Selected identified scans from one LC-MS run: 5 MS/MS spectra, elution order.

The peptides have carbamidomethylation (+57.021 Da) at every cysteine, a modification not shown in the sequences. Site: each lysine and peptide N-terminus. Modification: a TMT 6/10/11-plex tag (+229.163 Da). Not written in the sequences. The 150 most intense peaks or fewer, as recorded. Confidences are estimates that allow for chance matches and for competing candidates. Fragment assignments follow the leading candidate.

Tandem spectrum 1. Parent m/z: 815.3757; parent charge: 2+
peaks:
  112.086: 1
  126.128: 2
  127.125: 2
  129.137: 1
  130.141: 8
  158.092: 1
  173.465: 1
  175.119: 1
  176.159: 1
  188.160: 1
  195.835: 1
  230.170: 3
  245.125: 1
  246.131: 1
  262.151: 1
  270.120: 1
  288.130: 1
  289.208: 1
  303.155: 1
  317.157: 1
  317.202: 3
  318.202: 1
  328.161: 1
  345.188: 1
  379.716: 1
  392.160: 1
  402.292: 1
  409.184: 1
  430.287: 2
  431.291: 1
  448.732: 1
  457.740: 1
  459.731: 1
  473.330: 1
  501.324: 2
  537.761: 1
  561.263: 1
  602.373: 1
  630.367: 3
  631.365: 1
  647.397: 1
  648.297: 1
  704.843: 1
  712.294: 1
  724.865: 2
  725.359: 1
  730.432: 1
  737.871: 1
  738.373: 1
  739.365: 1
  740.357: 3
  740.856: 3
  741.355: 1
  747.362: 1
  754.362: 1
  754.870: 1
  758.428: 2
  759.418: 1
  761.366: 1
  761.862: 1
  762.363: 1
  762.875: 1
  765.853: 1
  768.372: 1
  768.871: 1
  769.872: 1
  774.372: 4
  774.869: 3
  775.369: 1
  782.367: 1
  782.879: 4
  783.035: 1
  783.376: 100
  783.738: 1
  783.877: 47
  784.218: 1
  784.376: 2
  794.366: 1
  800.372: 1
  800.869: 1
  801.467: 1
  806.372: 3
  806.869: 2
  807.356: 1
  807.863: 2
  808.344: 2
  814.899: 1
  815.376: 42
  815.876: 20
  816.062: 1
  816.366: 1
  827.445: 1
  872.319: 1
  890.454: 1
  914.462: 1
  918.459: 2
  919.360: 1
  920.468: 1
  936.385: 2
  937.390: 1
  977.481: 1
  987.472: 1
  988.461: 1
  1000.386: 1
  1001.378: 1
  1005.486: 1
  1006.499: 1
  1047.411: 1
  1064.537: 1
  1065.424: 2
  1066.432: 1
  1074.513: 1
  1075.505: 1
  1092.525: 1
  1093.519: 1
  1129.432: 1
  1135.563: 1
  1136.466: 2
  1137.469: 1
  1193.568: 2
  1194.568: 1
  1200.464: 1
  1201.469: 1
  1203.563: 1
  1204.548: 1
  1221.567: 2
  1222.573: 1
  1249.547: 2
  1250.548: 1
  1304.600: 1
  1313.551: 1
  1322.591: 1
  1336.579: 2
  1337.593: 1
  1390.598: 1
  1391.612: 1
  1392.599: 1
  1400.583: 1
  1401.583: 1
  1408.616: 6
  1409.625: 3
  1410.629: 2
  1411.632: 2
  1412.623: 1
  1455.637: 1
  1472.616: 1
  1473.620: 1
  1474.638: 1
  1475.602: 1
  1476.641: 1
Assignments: 175.119 is y1, 262.151 is y2, 409.184 is y3, 712.294 is y6, 872.319 is y7, 1000.386 is y8, 1129.432 is y9, 1200.464 is y10, 1313.551 is y11, 317.202 is b1, 430.287 is b2, 501.324 is b3, 630.367 is b4, 758.428 is b5, 918.459 is b6, 1005.486 is b7, 1092.525 is b8, 1221.567 is b9, 1455.637 is b11, 158.092 is y1-NH3, 245.125 is y2-NH3, 345.188 is y3-CH4SO, 392.160 is y3-NH3, 561.263 is y5-CH4SO, 648.297 is y6-CH4SO, 936.385 is y8-CH4SO, 1065.424 is y9-CH4SO, 1136.466 is y10-CH4SO, 1249.547 is y11-CH4SO, 987.472 is b7-H2O, 988.461 is b7-NH3, 1074.513 is b8-H2O, 1203.563 is b9-H2O, 1204.548 is b9-NH3, 1304.600 is b10-CH4SO, 289.208 is a1, 402.292 is a2, 473.330 is a3, 602.373 is a4, 730.432 is a5, 1193.568 is a9, 783.376 is parent-CH4SO²⁺, 806.372 is parent-H2O²⁺, 815.376 is parent²⁺, 112.086 is imm(R-NH3), 230.170 is whole tag, 126.128 is reporter, 127.125 is reporter, 129.137 is reporter, 130.141 is reporter, 246.131 is y2-NH3 13C, 318.202 is b1 13C, 431.291 is b2 13C, 631.365 is b4 13C, 783.877 is parent-CH4SO²⁺ 13C, 784.376 is parent-CH4SO²⁺ 13C2, 806.869 is parent-H2O²⁺ 13C, 815.876 is parent²⁺ 13C, 937.390 is y8-CH4SO 13C, 1066.432 is y9-CH4SO 13C, 1093.519 is b8 13C, 1137.469 is y10-CH4SO 13C, 1194.568 is a9 13C, 1201.469 is y10 13C, 1222.573 is b9 13C, 1250.548 is y11-CH4SO 13C
First choice: SLAEQCSSEM(ox)SR
Probability: 0.90
Close rivals: none close
Modifications: oxidation on M10

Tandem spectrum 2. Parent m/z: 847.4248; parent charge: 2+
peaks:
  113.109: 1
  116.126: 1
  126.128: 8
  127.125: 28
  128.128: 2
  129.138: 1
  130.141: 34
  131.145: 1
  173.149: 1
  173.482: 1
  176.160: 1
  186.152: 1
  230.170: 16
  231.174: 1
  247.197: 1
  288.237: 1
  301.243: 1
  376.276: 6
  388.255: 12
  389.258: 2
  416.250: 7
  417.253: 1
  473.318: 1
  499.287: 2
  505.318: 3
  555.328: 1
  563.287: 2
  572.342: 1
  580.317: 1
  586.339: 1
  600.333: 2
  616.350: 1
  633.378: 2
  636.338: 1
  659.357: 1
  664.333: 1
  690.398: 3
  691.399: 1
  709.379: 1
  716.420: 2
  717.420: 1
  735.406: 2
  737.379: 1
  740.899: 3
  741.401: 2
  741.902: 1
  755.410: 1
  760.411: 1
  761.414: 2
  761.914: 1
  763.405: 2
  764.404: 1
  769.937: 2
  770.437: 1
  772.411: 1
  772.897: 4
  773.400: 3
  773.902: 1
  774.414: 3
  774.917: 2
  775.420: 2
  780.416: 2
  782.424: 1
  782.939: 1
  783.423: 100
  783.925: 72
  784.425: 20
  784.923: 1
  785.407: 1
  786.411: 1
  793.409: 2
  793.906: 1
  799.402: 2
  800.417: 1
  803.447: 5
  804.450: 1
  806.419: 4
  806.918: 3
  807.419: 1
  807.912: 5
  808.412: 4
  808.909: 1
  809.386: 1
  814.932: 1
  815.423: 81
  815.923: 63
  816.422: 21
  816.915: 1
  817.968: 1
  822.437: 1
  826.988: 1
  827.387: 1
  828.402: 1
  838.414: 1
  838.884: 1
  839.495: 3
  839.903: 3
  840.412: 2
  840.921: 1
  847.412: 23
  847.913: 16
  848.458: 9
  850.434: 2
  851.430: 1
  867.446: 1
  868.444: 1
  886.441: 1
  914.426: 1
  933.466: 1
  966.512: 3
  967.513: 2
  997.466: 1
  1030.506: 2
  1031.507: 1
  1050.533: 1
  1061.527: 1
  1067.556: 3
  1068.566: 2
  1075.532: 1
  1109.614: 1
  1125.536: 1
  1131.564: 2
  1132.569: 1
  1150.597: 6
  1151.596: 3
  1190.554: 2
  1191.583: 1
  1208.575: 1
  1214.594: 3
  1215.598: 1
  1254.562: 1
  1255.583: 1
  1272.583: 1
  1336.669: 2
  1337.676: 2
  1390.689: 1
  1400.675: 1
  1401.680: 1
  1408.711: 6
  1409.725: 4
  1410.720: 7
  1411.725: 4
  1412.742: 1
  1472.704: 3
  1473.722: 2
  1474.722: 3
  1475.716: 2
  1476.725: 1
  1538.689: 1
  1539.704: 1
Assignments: 376.276 is y1, 505.318 is y2, 633.378 is y3, 780.416 is y4, 867.446 is y5, 1030.506 is y6, 1131.564 is y7, 416.250 is b1, 563.287 is b2, 664.333 is b3, 827.387 is b4, 914.426 is b5, 616.350 is y3-NH3, 803.447 is y5-CH4SO, 966.512 is y6-CH4SO, 1067.556 is y7-CH4SO, 1214.594 is y8-CH4SO, 499.287 is b2-CH4SO, 600.333 is b3-CH4SO, 809.386 is b4-H2O, 850.434 is b5-CH4SO, 997.466 is b6-CH4SO, 1254.562 is b8-CH4SO, 388.255 is a1, 636.338 is a3, 799.402 is a4, 815.423 is parent-CH4SO²⁺, 838.414 is parent-H2O²⁺, 230.170 is whole tag, 126.128 is reporter, 127.125 is reporter, 128.128 is reporter, 129.138 is reporter, 130.141 is reporter, 131.145 is reporter, 231.174 is whole tag 13C, 389.258 is a1 13C, 417.253 is b1 13C, 804.450 is y5-CH4SO 13C, 815.923 is parent-CH4SO²⁺ 13C, 816.422 is parent-CH4SO²⁺ 13C2, 851.430 is b5-CH4SO 13C, 868.444 is y5 13C, 967.513 is y6-CH4SO 13C, 1031.507 is y6 13C, 1068.566 is y7-CH4SO 13C, 1132.569 is y7 13C, 1215.598 is y8-CH4SO 13C
First choice: WM(ox)TYSM(ox)QEK
Probability: 0.90
Close rivals: none close
Modifications: oxidation on M2 and oxidation on M6

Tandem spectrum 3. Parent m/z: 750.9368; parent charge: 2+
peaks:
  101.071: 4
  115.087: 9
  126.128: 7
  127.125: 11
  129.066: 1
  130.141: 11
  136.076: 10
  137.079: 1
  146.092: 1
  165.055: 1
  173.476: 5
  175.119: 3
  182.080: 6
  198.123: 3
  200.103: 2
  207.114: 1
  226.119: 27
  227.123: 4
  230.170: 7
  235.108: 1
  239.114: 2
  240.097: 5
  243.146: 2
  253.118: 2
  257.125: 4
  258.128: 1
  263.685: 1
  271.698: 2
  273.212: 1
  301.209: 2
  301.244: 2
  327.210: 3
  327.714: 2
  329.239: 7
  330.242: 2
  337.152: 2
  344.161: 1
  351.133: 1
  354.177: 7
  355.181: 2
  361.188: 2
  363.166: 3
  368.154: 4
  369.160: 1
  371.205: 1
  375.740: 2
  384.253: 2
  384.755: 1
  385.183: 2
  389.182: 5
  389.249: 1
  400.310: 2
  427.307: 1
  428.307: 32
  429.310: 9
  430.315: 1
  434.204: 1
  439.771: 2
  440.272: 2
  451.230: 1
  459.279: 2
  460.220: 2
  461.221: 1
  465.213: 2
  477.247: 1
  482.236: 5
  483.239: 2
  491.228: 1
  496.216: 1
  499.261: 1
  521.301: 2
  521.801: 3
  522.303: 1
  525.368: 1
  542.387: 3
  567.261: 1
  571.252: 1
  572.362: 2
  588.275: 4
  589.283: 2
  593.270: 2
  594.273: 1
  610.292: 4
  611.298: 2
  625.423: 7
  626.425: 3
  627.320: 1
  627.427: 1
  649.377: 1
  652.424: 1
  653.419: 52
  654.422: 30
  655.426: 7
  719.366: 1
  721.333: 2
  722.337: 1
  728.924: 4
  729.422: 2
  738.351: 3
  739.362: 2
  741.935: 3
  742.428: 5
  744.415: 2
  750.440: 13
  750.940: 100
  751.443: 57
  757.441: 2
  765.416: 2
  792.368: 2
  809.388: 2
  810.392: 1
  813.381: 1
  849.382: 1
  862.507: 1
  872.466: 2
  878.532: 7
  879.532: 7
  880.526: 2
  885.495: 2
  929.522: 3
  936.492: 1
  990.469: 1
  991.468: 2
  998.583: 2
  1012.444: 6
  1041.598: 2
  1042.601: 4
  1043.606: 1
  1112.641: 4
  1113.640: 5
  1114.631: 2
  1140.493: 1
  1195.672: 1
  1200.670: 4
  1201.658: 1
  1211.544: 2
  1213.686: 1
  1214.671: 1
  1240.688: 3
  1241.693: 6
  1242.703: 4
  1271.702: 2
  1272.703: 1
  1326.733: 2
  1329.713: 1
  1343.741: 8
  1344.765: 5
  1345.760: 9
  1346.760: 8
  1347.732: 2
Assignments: 175.119 is y1, 389.249 is y3, 929.522 is y8, 1042.601 is y9, 521.801 is y9²⁺, 1200.670 is y11, 301.209 is b1, 459.279 is b3, 572.362 is b4, 757.441 is b6, 885.495 is b7, 998.583 is b8, 1112.641 is b9, 1213.686 is b10, 1326.733 is b11, 1195.672 is b10-H2O, 273.212 is a1, 741.935 is parent-H2O²⁺, 742.428 is parent-NH3²⁺, 750.940 is parent²⁺, 101.071 is imm(Q), 230.170 is whole tag, 126.128 is reporter, 127.125 is reporter, 130.141 is reporter, 522.303 is y9²⁺ 13C, 751.443 is parent²⁺ 13C, 1043.606 is y9 13C, 1113.640 is b9 13C
First choice: AGTIGQQLNTLR
Probability: 0.90
Close rivals: none close
Modifications: only the fixed ones

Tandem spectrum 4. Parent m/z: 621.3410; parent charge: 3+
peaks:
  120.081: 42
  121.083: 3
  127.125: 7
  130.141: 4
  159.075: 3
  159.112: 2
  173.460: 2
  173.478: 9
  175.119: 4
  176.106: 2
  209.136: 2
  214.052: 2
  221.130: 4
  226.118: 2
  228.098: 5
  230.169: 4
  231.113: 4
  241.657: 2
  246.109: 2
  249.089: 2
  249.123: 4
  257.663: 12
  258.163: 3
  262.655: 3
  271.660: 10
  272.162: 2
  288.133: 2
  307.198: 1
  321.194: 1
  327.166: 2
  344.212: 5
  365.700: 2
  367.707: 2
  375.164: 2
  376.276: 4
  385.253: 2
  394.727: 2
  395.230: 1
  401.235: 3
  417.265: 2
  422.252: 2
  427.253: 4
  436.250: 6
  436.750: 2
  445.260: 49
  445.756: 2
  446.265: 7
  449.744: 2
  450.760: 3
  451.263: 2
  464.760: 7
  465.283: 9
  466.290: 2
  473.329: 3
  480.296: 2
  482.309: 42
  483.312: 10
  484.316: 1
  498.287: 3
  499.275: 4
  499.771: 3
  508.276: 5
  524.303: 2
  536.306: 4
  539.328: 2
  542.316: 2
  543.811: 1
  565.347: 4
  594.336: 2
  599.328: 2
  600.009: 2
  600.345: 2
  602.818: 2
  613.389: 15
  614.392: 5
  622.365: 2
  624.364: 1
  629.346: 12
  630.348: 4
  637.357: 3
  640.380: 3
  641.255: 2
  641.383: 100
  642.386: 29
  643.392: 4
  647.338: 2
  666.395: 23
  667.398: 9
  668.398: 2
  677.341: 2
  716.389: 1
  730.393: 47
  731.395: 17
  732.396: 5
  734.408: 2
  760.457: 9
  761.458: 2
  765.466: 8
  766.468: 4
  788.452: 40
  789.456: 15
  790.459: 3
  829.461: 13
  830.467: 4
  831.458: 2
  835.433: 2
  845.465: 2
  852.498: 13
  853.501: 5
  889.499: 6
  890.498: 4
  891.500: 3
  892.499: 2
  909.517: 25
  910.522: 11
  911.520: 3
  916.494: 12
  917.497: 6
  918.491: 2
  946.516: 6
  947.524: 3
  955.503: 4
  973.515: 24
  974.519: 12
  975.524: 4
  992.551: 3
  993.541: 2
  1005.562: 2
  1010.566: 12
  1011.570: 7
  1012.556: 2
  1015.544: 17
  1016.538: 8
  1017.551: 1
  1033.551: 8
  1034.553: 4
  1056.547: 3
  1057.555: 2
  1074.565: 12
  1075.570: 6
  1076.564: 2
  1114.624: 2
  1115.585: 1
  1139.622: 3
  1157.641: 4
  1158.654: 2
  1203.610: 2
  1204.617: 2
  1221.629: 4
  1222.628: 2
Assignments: 175.119 is y1, 385.253 is y3, 482.309 is y4, 241.657 is y4²⁺, 629.346 is y5, 730.393 is y6, 365.700 is y6²⁺, 829.461 is y7, 916.494 is y8, 973.515 is y9, 1074.565 is y10, 1221.629 is y11, 344.212 is b1, 445.260 is b2, 542.316 is b3, 641.383 is b4, 788.452 is b5, 889.499 is b6, 946.516 is b7, 1033.551 is b8, 465.283 is y4-NH3, 565.347 is y5-CH4SO, 666.395 is y6-CH4SO, 765.466 is y7-CH4SO, 852.498 is y8-CH4SO, 449.744 is y8-H2O²⁺, 909.517 is y9-CH4SO, 955.503 is y9-H2O, 1010.566 is y10-CH4SO, 1056.547 is y10-H2O, 1203.610 is y11-H2O, 427.253 is b2-H2O, 524.303 is b3-H2O, 624.364 is b4-NH3, 1015.544 is b8-H2O, 1114.624 is b9-H2O, 1115.585 is b9-NH3, 417.265 is a2, 613.389 is a4, 760.457 is a5, 1005.562 is a8, 600.009 is parent-CH4SO³⁺, 159.075 is internal-TG, 221.130 is internal-FT-CO, 228.098 is internal-TGS-H2O, 231.113 is internal-FT-H2O, 246.109 is internal-TGS, 249.089 is internal-TM(ox), 249.123 is internal-FT, 120.081 is imm(F), 230.169 is whole tag, 127.125 is reporter, 130.141 is reporter, 121.083 is imm(F) 13C, 446.265 is b2 13C, 466.290 is y4-NH3 13C, 483.312 is y4 13C, 484.316 is y4 13C2, 600.345 is parent-CH4SO³⁺ 13C, 614.392 is a4 13C, 630.348 is y5 13C, 642.386 is b4 13C, 643.392 is b4 13C2, 667.398 is y6-CH4SO 13C, 668.398 is y6-CH4SO 13C2, 731.395 is y6 13C, 732.396 is y6 13C2, 761.458 is a5 13C, 766.468 is y7-CH4SO 13C, 789.456 is b5 13C, 790.459 is b5 13C2, 830.467 is y7 13C, 853.501 is y8-CH4SO 13C, 890.498 is b6 13C, 891.500 is b6 13C2, 892.499 is b6 13C3, 910.522 is y9-CH4SO 13C, 911.520 is y9-CH4SO 13C2, 917.497 is y8 13C, 947.524 is b7 13C, 974.519 is y9 13C, 975.524 is y9 13C2, 1011.570 is y10-CH4SO 13C, 1034.553 is b8 13C, 1057.555 is y10-H2O 13C, 1075.570 is y10 13C, 1076.564 is y10 13C2, 1204.617 is y11-H2O 13C, 1222.628 is y11 13C
First choice: NTPVFTGSVTM(ox)PPIR
Probability: 0.99
Close rivals: none close
Modifications: oxidation on M11

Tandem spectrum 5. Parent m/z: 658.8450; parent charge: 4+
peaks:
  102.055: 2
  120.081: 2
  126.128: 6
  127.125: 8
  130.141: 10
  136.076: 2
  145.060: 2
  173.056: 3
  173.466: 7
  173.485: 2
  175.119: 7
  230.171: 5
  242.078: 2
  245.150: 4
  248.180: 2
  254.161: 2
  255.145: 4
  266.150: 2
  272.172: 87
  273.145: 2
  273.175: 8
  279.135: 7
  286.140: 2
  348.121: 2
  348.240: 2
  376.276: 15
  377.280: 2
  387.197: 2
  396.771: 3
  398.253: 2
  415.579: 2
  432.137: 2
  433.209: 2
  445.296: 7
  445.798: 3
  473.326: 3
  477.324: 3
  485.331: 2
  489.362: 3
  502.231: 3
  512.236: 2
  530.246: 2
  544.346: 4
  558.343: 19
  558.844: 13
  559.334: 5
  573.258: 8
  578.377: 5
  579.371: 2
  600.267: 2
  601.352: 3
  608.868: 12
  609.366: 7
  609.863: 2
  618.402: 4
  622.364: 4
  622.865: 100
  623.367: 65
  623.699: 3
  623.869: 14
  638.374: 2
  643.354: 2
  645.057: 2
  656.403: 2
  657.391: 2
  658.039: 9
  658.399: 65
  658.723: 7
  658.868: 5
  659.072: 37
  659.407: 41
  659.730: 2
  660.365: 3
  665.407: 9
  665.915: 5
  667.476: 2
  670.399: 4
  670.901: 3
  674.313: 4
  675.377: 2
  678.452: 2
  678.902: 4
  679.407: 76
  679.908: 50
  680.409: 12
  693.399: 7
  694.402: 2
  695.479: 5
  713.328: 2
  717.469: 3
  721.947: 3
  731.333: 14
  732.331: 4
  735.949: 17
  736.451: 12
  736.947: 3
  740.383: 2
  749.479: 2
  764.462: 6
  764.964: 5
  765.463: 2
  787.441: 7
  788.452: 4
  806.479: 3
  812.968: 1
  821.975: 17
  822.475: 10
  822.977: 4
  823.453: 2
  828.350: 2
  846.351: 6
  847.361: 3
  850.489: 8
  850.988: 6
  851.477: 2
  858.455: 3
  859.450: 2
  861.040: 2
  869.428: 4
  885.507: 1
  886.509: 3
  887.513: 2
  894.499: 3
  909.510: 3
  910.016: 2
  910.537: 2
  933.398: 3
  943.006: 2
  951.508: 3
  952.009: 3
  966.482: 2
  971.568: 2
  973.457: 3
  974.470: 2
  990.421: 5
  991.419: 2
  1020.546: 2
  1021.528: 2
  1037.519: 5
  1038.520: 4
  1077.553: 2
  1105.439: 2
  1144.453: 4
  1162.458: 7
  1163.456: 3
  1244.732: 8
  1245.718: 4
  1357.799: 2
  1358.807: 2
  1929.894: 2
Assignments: 175.119 is y1, 272.172 is y2, 387.197 is y3, 502.231 is y4, 573.258 is y5, 674.313 is y6, 731.333 is y7, 846.351 is y8, 933.398 is y9, 990.421 is y10, 1105.439 is y11, 1162.458 is y12, 485.331 is b2, 695.479 is b4, 348.240 is b4²⁺, 396.771 is b5²⁺, 445.296 is b6²⁺, 558.343 is b8²⁺, 1244.732 is b9, 622.865 is b9²⁺, 1357.799 is b10, 679.407 is b10²⁺, 735.949 is b11²⁺, 764.462 is b12²⁺, 821.975 is b13²⁺, 850.489 is b14²⁺, 951.508 is b16²⁺, 254.161 is y2-H2O, 255.145 is y2-NH3, 713.328 is y7-H2O, 828.350 is y8-H2O, 1144.453 is y12-H2O, 678.452 is b4-NH3, 670.399 is b10-H2O²⁺, 812.968 is b13-H2O²⁺, 943.006 is b16-NH3²⁺, 1021.528 is b18-H2O²⁺, 145.060 is internal-GS, 173.056 is internal-GD, 286.140 is internal-LGD, 102.055 is imm(E), 230.171 is whole tag, 126.128 is reporter, 127.125 is reporter, 130.141 is reporter, 273.175 is y2 13C, 445.798 is b6²⁺ 13C, 558.844 is b8²⁺ 13C, 623.367 is b9²⁺ 13C, 623.869 is b9²⁺ 13C2, 670.901 is b10-H2O²⁺ 13C, 679.908 is b10²⁺ 13C, 680.409 is b10²⁺ 13C2, 732.331 is y7 13C, 736.451 is b11²⁺ 13C, 736.947 is b11²⁺ 13C2, 764.964 is b12²⁺ 13C, 765.463 is b12²⁺ 13C2, 822.475 is b13²⁺ 13C, 822.977 is b13²⁺ 13C2, 847.361 is y8 13C, 850.988 is b14²⁺ 13C, 952.009 is b16²⁺ 13C, 991.419 is y10 13C, 1163.456 is y12 13C, 1358.807 is b10 13C
First choice: VRPLPPPEELLGDGSDGTADDPR
Probability: 0.90
Close rivals: none close
Modifications: only the fixed ones

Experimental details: The material is from Chlamydomonas reinhardtii. The study examines extracellular vesicles released by the green microalga Chlamydomonas reinhardtii at different growth stages and under nitrogen depletion. EV proteomes were compared across logarithmic growth, nitrogen depletion and plateau (stationary) stage cultures, each in triplicate. The proteins underwent trypsin digestion. Fragmentation was carried out by HCD, with Orbitrap Fusion as the instrument.